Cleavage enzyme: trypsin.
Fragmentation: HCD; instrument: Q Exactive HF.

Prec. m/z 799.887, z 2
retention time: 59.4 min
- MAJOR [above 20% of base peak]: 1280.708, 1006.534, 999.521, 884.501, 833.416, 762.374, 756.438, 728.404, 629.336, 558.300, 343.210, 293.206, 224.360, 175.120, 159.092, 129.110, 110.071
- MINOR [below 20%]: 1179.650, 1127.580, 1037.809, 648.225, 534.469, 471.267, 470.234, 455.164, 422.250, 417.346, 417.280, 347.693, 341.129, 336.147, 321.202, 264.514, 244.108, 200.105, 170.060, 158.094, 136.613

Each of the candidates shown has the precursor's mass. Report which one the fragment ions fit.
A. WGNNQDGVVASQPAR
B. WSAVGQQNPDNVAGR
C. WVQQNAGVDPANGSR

Candidate A.

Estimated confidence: 99%
Peak assignments: y1-17 (158.094), Imm-W (159.092), y1 (175.120), b2 (244.108), b3-17 (341.129), y3 (343.210), b4-17 (455.164), y4 (471.267), y5 (558.300), y6 (629.336), y7 (728.404), y9 (884.501), y10 (999.521), y11 (1127.580)